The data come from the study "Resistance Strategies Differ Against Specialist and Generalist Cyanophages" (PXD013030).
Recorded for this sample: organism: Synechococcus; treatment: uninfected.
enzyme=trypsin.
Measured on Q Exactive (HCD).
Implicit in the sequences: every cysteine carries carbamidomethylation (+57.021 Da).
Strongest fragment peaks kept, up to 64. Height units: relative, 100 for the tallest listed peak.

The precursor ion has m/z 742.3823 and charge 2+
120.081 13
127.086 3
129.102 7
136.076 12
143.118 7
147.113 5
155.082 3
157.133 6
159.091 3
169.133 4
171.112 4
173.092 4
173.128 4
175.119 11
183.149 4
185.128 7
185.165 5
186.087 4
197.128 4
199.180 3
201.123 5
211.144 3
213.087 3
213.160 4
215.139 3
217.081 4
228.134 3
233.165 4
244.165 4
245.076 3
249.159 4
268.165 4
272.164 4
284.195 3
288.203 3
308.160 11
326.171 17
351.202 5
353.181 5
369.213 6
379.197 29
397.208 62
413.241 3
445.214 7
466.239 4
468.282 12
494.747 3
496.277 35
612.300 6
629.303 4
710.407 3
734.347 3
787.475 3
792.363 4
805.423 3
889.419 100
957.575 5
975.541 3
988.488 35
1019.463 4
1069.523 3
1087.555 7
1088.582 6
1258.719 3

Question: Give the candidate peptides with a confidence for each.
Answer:
- (-17.03)-QITAVVPYYGYAR | 99%

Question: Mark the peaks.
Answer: 136.076 = imm(Y) | 143.118 = int. AV-CO | 155.082 = int. TA-H2O | 171.112 = int. AV | 173.092 = int. TA | 175.119 = y1 | 197.128 = a2 | 215.139 = int. IT | 308.160 = b3-H2O | 326.171 = b3 | 369.213 = a4 | 379.197 = b4-H2O | 397.208 = b4 | 445.214 = y7²⁺ | 466.239 = y4 | 468.282 = a5 | 494.747 = y8²⁺ | 496.277 = b5 | 629.303 = y5 | 792.363 = y6 | 889.419 = y7 | 988.488 = y8 | 1087.555 = y9

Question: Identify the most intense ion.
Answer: That's y7 at m/z 889.419, in other words the last 7 residues (PYYGYAR), charge 1+.

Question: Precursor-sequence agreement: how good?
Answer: Calculation gives m/z 742.3826, hence an error of -0.5 ppm.

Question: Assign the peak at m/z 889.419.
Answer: At m/z 889.419: y7, corresponding to the last 7 residues (PYYGYAR), charge 1+.

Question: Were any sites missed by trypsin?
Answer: No missed cleavages.